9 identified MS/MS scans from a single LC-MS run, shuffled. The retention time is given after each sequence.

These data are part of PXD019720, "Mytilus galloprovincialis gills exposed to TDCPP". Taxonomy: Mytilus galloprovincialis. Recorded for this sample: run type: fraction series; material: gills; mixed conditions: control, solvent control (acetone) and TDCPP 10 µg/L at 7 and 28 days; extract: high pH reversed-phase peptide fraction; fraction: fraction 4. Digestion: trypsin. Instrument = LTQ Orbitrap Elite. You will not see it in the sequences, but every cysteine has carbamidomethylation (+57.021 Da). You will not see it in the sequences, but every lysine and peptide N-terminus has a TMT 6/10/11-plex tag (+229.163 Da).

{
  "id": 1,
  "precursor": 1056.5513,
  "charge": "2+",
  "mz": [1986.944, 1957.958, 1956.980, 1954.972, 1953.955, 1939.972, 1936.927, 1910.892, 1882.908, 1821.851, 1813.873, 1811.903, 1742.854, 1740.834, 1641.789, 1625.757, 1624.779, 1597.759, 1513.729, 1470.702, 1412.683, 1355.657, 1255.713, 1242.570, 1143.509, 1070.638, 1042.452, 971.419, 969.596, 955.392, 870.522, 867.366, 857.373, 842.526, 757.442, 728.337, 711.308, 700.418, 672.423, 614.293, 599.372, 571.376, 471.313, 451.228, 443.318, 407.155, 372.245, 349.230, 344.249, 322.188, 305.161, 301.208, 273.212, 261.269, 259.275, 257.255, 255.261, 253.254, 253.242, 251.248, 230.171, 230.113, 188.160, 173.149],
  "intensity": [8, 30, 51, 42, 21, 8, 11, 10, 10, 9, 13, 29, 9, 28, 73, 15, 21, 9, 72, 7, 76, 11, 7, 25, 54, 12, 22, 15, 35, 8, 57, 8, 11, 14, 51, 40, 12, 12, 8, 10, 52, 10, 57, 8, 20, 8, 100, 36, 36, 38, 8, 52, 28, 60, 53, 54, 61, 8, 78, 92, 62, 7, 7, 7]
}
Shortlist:
- AAVQTGLVTANENYEFR (99%)
Peak identities: 230.113 int QT, 230.171 whole tag, 273.212 a(1), 301.208 b(1), 305.161 y(2)-NH3, 322.188 y(2), 344.249 a(2), 372.245 b(2), 407.155 int ENY, 443.318 a(3), 451.228 y(3), 471.313 b(3), 571.376 a(4), 599.372 b(4), 614.293 y(4), 672.423 a(5), 700.418 b(5), 711.308 y(5)-NH3, 728.337 y(5), 757.442 b(6), 842.526 a(7), 857.373 y(6), 870.522 b(7), 969.596 b(8), 971.419 y(7), 1042.452 y(8), 1070.638 b(9), 1143.509 y(9), 1242.570 y(10), 1255.713 b(11), 1355.657 y(11), 1412.683 y(12), 1513.729 y(13), 1624.779 y(14)-NH3, 1641.789 y(14), 1811.903 y(16)
Retention time: 128.3 min

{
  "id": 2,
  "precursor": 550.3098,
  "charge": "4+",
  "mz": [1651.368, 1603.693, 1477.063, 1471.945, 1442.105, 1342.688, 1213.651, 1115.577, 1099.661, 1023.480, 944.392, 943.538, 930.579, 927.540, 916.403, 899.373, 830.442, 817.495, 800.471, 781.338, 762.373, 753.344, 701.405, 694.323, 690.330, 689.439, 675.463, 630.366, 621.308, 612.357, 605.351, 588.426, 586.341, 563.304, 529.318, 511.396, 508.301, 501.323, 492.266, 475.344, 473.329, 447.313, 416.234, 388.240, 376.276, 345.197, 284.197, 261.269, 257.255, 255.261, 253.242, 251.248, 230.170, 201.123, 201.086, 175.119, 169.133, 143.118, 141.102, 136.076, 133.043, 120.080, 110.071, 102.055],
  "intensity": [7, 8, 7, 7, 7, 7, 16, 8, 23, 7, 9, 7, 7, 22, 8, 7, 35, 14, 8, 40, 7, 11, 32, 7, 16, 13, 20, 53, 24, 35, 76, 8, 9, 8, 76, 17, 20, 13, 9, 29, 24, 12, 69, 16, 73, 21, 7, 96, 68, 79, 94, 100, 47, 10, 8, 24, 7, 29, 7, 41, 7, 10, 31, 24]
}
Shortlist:
- DALTAEVADRHDSLVK (99%)
Peak identities: 102.055 imm(E), 110.071 imm(H), 230.170 whole tag, 345.197 b(1), 376.276 y(1), 388.240 a(2), 416.234 b(2), 475.344 y(2), 501.323 a(3), 529.318 b(3), 588.426 y(3), 612.357 b(4)-H2O, 630.366 b(4), 675.463 y(4), 701.405 b(5), 830.442 b(6), 927.540 y(6), 1115.577 b(9)
Retention time: 99.9 min

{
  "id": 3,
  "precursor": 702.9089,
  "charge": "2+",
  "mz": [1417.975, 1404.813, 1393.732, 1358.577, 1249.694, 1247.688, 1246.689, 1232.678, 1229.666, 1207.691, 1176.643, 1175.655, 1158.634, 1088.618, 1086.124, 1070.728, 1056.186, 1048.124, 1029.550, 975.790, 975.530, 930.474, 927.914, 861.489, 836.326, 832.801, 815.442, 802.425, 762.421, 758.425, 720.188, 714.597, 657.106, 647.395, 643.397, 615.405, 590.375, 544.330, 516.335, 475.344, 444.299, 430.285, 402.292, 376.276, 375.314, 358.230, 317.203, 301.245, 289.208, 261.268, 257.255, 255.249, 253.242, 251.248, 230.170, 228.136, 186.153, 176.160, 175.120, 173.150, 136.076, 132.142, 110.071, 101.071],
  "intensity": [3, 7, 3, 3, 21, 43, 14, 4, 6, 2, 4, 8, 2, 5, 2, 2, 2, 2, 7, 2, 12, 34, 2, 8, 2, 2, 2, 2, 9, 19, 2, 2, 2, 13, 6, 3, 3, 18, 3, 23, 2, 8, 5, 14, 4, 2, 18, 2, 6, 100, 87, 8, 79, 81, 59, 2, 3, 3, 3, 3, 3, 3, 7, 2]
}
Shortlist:
- SINVDGDVK (99%)
Peak identities: 230.170 whole tag, 289.208 a(1), 317.203 b(1), 376.276 y(1), 402.292 a(2), 430.285 b(2), 475.344 y(2), 516.335 a(3), 544.330 b(3), 590.375 y(3), 615.405 a(4), 643.397 b(4), 647.395 y(4), 758.425 b(5), 762.421 y(5), 815.442 b(6), 861.489 y(6), 930.474 b(7), 975.530 y(7), 1029.550 b(8), 1088.618 y(8), 1404.813 precursor
Retention time: 94.1 min

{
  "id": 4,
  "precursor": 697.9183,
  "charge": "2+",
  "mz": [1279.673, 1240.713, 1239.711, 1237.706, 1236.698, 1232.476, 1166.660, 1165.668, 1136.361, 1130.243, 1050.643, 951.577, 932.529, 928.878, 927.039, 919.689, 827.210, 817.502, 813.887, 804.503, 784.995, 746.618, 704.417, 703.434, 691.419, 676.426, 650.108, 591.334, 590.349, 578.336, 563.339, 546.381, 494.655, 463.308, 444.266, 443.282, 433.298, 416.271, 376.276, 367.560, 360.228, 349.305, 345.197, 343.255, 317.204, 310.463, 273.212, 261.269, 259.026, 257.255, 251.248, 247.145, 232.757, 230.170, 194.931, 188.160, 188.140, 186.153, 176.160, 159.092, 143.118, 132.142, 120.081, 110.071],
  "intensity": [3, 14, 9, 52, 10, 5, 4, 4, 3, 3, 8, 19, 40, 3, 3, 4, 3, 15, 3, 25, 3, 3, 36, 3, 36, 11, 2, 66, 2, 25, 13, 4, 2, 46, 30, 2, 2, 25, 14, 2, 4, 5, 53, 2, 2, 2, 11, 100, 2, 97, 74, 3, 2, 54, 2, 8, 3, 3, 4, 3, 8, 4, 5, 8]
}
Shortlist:
- DVFILDSK (99%)
Peak identities: 120.081 imm(F), 230.170 whole tag, 247.145 int VF, 317.204 a(1), 345.197 b(1), 360.228 int VFI, 376.276 y(1), 416.271 a(2), 444.266 b(2), 463.308 y(2), 563.339 a(3), 578.336 y(3), 591.334 b(3), 676.426 a(4), 691.419 y(4), 704.417 b(4), 804.503 y(5), 817.502 b(5), 932.529 b(6), 951.577 y(6), 1050.643 y(7)
Retention time: 146.6 min

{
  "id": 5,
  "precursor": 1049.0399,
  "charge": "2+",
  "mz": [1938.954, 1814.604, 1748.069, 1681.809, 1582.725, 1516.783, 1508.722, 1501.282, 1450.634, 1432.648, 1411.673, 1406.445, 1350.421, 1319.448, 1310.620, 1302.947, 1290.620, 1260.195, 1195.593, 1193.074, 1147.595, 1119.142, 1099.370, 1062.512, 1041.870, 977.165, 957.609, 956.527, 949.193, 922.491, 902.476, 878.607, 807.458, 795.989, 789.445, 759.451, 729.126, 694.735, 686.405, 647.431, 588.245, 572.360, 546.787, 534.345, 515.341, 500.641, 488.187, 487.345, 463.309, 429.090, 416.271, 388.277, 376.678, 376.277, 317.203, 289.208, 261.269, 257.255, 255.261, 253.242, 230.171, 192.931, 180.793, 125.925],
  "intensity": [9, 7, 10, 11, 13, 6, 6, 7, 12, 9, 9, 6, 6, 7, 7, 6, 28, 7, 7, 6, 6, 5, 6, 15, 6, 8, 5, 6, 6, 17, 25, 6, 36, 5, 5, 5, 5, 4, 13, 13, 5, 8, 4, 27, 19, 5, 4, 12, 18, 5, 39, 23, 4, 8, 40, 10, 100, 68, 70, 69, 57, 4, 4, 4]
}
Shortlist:
- SVVGNTDCIDCIASK (99%)
Peak identities: 230.171 whole tag, 289.208 a(1), 317.203 b(1), 376.277 y(1), 388.277 a(2), 416.271 b(2), 463.309 y(2), 487.345 a(3), 515.341 b(3), 534.345 y(3), 572.360 b(4), 647.431 y(4), 686.405 b(5), 789.445 y(5)-H2O, 807.458 y(5), 902.476 b(7), 922.491 y(6), 1062.512 b(8), 1195.593 y(8), 1290.620 b(10), 1310.620 y(9), 1411.673 y(10), 1432.648 b(11)-H2O, 1450.634 b(11), 1582.725 y(12), 1681.809 y(13)
Retention time: 124.8 min

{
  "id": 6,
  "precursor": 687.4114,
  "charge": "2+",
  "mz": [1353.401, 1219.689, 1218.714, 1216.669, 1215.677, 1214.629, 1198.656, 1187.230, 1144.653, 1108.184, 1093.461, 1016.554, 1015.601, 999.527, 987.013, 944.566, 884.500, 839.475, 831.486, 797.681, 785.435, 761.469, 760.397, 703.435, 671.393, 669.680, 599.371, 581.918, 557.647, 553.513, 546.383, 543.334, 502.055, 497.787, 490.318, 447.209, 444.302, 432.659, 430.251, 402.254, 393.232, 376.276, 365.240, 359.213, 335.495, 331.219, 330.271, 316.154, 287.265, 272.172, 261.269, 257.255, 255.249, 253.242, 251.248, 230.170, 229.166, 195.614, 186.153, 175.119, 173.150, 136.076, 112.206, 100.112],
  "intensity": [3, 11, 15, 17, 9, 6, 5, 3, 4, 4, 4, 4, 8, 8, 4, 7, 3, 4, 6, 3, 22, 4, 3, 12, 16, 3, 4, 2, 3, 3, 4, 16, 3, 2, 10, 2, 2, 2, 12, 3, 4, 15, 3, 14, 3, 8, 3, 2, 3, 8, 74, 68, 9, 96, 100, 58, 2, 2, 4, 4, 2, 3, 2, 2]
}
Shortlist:
- EALQNVNK (99%)
Peak identities: 230.170 whole tag, 331.219 a(1), 359.213 b(1), 376.276 y(1), 402.254 a(2), 430.251 b(2), 490.318 y(2), 543.334 b(3), 671.393 b(4), 703.435 y(4), 785.435 b(5), 831.486 y(5), 884.500 b(6), 944.566 y(6), 1015.601 y(7)
Retention time: 75.0 min

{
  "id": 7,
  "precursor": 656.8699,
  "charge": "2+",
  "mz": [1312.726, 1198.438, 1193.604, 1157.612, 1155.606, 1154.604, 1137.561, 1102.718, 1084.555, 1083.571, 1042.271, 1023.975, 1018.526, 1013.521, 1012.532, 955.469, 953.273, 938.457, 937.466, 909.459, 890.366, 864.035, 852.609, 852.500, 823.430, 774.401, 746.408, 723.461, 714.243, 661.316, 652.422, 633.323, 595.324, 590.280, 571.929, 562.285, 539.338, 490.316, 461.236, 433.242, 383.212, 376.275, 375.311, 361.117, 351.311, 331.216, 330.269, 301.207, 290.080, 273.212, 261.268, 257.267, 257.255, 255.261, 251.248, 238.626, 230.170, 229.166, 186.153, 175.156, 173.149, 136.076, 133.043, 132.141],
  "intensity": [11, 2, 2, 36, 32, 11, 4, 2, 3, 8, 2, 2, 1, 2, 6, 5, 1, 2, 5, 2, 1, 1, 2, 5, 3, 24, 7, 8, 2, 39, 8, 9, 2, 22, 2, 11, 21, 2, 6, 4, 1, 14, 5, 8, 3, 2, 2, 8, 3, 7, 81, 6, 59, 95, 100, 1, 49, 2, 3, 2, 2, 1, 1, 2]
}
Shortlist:
- ACEAIYK (99%)
Peak identities: 133.043 imm(C(cam)), 136.076 imm(Y), 230.170 whole tag, 273.212 a(1), 301.207 b(1), 361.117 int CEA, 376.275 y(1), 433.242 a(2), 461.236 b(2), 539.338 y(2), 562.285 a(3), 590.280 b(3), 633.323 a(4), 652.422 y(3), 661.316 b(4), 723.461 y(4), 746.408 a(5), 774.401 b(5), 852.500 y(5), 937.466 b(6), 1012.532 y(6), 1312.726 precursor
Retention time: 81.9 min

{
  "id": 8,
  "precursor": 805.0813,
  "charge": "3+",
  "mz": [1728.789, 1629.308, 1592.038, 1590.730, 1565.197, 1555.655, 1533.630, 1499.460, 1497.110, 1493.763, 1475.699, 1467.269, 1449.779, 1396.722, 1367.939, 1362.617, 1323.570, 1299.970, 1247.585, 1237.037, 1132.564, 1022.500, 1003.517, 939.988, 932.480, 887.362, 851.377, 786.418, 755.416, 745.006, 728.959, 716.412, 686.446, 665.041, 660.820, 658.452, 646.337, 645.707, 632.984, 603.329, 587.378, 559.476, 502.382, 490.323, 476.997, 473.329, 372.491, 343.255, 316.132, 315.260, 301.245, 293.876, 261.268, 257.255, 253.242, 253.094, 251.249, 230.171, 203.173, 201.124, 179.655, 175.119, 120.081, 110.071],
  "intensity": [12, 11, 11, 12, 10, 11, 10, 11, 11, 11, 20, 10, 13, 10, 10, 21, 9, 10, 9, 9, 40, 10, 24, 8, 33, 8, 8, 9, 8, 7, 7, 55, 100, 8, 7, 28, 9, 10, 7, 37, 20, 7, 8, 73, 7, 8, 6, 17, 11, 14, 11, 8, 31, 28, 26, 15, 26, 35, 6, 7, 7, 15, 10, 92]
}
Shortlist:
- IFPVHDLDDEATDIPMSIR (99%)
Peak identities: 110.071 imm(H), 120.081 imm(F), 175.119 y(1), 201.124 int SI, 230.171 whole tag, 253.094 int HD, 315.260 a(1), 316.132 int PMS, 343.255 b(1), 490.323 b(2), 587.378 b(3), 603.329 y(5), 658.452 a(4), 686.446 b(4), 716.412 y(6), 932.480 y(8), 1003.517 y(9), 1132.564 y(10), 1247.585 y(11), 1362.617 y(12), 1475.699 y(13), 1590.730 y(14)
Retention time: 173.5 min

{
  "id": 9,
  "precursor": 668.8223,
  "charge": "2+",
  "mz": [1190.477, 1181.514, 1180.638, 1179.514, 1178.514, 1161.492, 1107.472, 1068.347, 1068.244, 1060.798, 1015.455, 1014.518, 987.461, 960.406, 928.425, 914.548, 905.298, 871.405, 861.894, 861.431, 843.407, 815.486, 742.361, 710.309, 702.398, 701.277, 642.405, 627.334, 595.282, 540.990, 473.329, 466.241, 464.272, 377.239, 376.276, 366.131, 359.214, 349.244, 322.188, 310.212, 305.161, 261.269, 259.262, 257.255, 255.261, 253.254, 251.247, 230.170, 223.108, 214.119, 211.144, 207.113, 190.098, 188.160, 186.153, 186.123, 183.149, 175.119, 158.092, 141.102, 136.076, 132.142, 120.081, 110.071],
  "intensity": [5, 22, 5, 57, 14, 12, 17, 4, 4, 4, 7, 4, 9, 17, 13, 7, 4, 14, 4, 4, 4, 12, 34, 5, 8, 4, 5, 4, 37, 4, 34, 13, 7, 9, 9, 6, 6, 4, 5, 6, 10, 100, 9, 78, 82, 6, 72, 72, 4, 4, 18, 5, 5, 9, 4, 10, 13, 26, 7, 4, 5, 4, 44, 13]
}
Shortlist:
- FSYDEGSFR (99%)
Peak identities: 120.081 imm(F), 136.076 imm(Y), 158.092 y(1)-NH3, 175.119 y(1), 230.170 whole tag, 305.161 y(2)-NH3, 322.188 y(2), 349.244 a(1), 366.131 int SYD, 377.239 b(1), 464.272 b(2), 466.241 y(4), 595.282 y(5), 627.334 b(3), 710.309 y(6), 742.361 b(4), 843.407 a(5), 871.405 b(5), 928.425 b(6), 960.406 y(8), 987.461 a(7), 1015.455 b(7)
Retention time: 111.7 min